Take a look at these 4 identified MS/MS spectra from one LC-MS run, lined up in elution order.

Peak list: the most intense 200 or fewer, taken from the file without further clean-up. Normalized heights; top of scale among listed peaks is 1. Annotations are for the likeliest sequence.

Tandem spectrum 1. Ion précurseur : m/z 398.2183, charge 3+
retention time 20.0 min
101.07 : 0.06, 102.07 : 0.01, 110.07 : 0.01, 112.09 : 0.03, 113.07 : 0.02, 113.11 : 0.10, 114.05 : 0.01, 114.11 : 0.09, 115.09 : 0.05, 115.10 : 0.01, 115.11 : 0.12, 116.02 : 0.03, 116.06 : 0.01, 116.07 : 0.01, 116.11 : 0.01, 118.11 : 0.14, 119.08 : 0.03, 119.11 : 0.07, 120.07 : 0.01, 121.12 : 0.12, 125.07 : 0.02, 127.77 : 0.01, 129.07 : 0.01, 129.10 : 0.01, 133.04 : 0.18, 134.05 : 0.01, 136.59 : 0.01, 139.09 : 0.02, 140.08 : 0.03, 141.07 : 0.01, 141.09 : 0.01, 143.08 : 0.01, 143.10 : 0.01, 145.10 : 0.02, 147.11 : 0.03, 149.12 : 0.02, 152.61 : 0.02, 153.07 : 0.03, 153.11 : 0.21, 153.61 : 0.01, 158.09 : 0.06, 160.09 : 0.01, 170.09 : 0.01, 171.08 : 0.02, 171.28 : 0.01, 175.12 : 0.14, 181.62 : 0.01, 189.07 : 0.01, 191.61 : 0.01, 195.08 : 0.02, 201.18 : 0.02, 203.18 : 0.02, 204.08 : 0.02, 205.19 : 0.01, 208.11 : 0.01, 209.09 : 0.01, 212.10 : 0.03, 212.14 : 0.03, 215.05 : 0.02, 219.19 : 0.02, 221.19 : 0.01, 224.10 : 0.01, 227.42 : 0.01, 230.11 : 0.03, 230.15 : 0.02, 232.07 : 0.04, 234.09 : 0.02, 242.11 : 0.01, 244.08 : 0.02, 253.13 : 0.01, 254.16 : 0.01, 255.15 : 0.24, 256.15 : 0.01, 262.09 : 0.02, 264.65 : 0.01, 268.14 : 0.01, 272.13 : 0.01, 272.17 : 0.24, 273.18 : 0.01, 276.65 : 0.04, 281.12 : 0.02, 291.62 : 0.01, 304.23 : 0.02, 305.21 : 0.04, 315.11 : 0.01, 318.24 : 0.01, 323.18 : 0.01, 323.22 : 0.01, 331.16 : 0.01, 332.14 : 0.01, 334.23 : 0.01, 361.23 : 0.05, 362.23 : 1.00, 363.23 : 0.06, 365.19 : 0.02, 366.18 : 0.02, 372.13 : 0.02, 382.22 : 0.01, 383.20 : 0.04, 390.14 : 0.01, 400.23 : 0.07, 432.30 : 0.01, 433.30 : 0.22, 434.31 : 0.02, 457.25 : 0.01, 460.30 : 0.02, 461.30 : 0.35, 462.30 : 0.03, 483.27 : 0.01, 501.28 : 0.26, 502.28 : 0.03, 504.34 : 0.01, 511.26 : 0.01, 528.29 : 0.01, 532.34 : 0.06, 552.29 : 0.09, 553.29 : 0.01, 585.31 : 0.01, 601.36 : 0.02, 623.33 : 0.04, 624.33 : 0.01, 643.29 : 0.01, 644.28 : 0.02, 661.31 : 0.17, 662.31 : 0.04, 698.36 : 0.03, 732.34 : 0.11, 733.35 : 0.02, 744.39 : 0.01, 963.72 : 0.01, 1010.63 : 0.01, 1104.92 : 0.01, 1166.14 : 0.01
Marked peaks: 101.07 -> imm Q, 102.07 -> imm Q isotope, 112.09 -> imm R-NH3, 113.11 -> reporter ion, 114.11 -> reporter ion, 115.11 -> reporter ion, 116.11 -> reporter ion, 118.11 -> reporter ion, 119.11 -> reporter ion, 121.12 -> reporter ion, 133.04 -> imm C(cam), 134.05 -> imm C(cam) isotope, 136.59 -> y2^2, 158.09 -> y1-NH3, 175.12 -> y1, 204.08 -> int AC(+57.02)-CO, 212.10 -> int TQ-H2O, 230.11 -> int TQ, 232.07 -> int AC(+57.02), 234.09 -> int C(+57.02)T-CO, 244.08 -> int C(+57.02)T-H2O, 255.15 -> y2-NH3, 256.15 -> y2-NH3 isotope, 262.09 -> int C(+57.02)T, 272.17 -> y2, 273.18 -> y2 isotope, 331.16 -> y5^2, 362.23 -> b1, 363.23 -> b1 isotope, 372.13 -> int C(+57.02)TQ-H2O, 382.22 -> y3-H2O, 383.20 -> y3-NH3, 390.14 -> int C(+57.02)TQ, 400.23 -> y3, 433.30 -> a2, 434.31 -> a2 isotope, 461.30 -> b2, 462.30 -> b2 isotope, 483.27 -> y4-H2O, 501.28 -> y4, 502.28 -> y4 isotope, 504.34 -> a3, 532.34 -> b3, 643.29 -> y5-H2O, 644.28 -> y5-NH3, 661.31 -> y5, 662.31 -> y5 isotope, 732.34 -> y6, 733.35 -> y6 isotope
Suggested sequence: (+304.21)-GVAC(+57.02)TQPR - 99%

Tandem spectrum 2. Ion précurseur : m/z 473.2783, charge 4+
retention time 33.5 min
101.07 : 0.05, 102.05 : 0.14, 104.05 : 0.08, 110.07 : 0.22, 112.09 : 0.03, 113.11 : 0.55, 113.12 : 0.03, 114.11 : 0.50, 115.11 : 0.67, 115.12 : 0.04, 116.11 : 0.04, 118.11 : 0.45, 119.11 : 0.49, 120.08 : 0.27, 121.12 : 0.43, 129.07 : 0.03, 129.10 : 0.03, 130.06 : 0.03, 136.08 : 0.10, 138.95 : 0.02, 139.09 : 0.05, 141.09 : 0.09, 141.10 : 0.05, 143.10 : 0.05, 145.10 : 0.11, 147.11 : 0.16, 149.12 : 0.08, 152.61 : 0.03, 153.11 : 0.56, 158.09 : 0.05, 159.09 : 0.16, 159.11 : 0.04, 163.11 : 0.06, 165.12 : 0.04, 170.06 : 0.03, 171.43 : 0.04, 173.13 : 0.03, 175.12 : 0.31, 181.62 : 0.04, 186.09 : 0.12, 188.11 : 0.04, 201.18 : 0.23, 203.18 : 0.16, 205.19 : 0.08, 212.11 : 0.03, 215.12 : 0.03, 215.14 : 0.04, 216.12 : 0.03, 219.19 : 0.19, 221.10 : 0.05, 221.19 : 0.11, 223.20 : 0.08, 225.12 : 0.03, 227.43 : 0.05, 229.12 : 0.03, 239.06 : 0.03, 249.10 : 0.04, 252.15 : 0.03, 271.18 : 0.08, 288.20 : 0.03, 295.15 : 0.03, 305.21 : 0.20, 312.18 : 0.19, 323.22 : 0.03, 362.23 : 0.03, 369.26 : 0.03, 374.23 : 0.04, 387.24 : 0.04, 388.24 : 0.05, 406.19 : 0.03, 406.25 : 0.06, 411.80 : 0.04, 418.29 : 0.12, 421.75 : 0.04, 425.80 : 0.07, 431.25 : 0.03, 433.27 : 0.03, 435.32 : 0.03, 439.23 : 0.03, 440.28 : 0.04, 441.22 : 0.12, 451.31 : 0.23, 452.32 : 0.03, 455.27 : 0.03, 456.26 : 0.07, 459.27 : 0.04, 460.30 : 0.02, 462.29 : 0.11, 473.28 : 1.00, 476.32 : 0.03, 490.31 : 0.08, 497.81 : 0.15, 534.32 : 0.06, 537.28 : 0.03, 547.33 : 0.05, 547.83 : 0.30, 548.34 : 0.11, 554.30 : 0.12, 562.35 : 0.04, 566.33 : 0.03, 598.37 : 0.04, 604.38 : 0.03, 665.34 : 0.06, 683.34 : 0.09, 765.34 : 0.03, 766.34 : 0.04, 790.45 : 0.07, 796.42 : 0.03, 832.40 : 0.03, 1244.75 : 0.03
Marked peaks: 102.05 -> imm E, 110.07 -> imm H, 112.09 -> imm R-NH3, 113.11 -> reporter ion, 113.12 -> reporter ion, 114.11 -> reporter ion, 115.11 -> reporter ion, 115.12 -> reporter ion, 116.11 -> reporter ion, 118.11 -> reporter ion, 119.11 -> reporter ion, 121.12 -> reporter ion, 158.09 -> y1-NH3, 175.12 -> y1, 212.11 -> y3-H2O^2, 295.15 -> y2-NH3, 305.21 -> cleaved tag, 312.18 -> y2, 418.29 -> b1, 425.80 -> b2^2, 441.22 -> y3, 490.31 -> b3^2, 537.28 -> y4-NH3, 547.83 -> b4^2, 548.34 -> b4^2 isotope, 554.30 -> y4, 604.38 -> b5^2, 665.34 -> y5-H2O, 683.34 -> y5, 790.45 -> int K(+304.21)EDL, 796.42 -> y6
Suggested sequence: (+304.21)-LK(+304.21)EDLEIEHR - 99%

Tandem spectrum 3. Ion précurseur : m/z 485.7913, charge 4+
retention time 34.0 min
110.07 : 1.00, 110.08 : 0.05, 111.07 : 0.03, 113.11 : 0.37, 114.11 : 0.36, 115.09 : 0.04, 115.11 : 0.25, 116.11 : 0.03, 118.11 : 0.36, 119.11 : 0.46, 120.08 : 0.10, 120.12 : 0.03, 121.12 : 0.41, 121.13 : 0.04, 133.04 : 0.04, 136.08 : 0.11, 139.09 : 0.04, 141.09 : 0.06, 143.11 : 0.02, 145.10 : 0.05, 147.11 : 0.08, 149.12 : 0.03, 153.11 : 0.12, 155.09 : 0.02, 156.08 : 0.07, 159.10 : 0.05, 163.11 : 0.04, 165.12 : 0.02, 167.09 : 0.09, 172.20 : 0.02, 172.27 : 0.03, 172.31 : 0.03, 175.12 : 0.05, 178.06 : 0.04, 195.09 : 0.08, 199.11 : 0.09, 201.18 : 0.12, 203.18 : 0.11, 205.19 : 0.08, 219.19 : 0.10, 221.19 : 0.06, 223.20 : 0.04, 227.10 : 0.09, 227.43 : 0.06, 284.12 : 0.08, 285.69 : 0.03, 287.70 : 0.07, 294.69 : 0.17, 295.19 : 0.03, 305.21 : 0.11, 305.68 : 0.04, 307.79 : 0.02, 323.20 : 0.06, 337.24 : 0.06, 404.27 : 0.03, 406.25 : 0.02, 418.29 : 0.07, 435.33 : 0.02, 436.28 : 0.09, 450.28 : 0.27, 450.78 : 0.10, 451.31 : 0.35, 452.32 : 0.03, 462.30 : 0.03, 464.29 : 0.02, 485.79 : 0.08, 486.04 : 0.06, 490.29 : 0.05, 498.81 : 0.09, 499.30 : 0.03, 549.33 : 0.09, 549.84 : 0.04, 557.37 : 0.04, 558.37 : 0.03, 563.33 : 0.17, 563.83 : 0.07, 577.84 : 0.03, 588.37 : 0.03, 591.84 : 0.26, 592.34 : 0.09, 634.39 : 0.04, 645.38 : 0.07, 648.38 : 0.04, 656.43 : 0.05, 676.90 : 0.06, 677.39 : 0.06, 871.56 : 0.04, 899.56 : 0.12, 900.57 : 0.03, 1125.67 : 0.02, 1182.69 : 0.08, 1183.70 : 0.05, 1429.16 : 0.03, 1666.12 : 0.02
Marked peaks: 110.07 -> imm H, 111.07 -> imm H isotope, 113.11 -> reporter ion, 114.11 -> reporter ion, 115.11 -> reporter ion, 116.11 -> reporter ion, 118.11 -> reporter ion, 119.11 -> reporter ion, 120.12 -> reporter ion, 121.12 -> reporter ion, 167.09 -> int GH-CO, 195.09 -> int GH, 199.11 -> int PE-CO, 227.10 -> int PE, 284.12 -> int PEG, 287.70 -> b2^2, 294.69 -> y2^2, 295.19 -> y2^2 isotope, 323.20 -> y3^2, 337.24 -> b3^2, 418.29 -> b1, 450.28 -> b5^2, 450.78 -> b5^2 isotope, 451.31 -> y1, 452.32 -> y1 isotope, 485.79 -> parent^4, 490.29 -> b6-NH3^2, 498.81 -> b6^2, 557.37 -> b2-NH3, 558.37 -> b2-NH3 isotope, 563.33 -> b7^2, 563.83 -> b7^2 isotope, 588.37 -> y2, 591.84 -> b8^2, 592.34 -> b8^2 isotope, 648.38 -> b9^2, 656.43 -> b3-NH3, 676.90 -> b10^2, 871.56 -> a5, 899.56 -> b5, 1125.67 -> b7, 1182.69 -> b8, 1183.70 -> b8 isotope
Suggested sequence: (+304.21)-LRVPEPEGLGHK(+304.21) - 99%

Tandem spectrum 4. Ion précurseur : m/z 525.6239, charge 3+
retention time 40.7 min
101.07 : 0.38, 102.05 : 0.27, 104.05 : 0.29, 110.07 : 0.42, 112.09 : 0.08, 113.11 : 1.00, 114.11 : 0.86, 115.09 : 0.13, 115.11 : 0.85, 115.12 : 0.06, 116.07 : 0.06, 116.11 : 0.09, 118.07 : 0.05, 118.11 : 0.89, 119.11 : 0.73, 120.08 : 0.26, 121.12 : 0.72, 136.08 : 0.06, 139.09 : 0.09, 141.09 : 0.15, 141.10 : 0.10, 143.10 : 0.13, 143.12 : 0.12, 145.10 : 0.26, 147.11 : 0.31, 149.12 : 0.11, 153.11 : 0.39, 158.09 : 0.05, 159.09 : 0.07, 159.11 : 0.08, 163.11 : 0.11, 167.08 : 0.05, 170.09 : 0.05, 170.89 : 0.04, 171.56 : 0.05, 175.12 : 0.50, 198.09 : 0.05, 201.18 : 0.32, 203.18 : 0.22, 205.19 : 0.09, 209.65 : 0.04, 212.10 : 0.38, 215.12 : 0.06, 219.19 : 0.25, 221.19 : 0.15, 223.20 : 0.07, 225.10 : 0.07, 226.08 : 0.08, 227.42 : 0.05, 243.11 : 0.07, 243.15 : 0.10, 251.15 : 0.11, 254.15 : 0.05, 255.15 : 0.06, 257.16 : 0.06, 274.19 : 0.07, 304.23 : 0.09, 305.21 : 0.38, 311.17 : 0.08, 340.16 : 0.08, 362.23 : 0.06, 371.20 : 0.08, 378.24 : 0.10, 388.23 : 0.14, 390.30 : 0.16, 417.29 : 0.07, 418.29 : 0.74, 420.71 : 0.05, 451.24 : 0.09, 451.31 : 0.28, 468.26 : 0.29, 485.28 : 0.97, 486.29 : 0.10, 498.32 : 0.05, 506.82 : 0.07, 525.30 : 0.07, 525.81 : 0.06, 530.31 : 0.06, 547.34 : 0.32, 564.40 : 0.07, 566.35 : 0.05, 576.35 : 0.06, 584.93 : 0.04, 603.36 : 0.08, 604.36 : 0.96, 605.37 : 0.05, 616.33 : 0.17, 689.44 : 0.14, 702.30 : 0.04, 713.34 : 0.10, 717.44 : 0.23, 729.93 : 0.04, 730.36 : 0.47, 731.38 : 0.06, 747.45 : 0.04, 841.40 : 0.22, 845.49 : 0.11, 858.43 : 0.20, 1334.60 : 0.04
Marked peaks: 101.07 -> imm Q, 102.05 -> imm E, 104.05 -> imm M, 112.09 -> imm R-NH3, 113.11 -> reporter ion, 114.11 -> reporter ion, 115.11 -> reporter ion, 115.12 -> reporter ion, 116.11 -> reporter ion, 118.11 -> reporter ion, 119.11 -> reporter ion, 121.12 -> reporter ion, 158.09 -> y1-NH3, 175.12 -> y1, 212.10 -> int PN, 243.11 -> int QN, 243.15 -> y4^2, 257.16 -> y2-NH3, 274.19 -> y2, 311.17 -> int PNV, 371.20 -> y3-NH3, 388.23 -> y3, 390.30 -> a1, 418.29 -> b1, 468.26 -> y4-NH3, 485.28 -> y4, 486.29 -> y4 isotope, 547.34 -> b2, 576.35 -> a3, 604.36 -> b3, 605.37 -> b3 isotope, 616.33 -> y5, 713.34 -> y6-NH3, 717.44 -> b4, 730.36 -> y6, 841.40 -> y7-NH3, 845.49 -> b5, 858.43 -> y7
Suggested sequence: (+304.21)-IEGIQNMPNVR - 99%

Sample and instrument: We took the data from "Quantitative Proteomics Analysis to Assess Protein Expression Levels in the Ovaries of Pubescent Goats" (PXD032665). The origin of the sample is Capra hircus. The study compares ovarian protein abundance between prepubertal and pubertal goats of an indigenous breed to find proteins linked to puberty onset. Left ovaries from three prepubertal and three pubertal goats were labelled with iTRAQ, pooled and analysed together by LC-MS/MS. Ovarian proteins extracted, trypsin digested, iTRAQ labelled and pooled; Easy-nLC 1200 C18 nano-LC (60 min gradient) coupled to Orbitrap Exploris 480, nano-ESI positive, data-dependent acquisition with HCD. Sample details: strain: Anhui white goat; material: ovary; itraq mix: prepubertal and pubertal ovaries. Proteins were subjected to digestion with trypsin.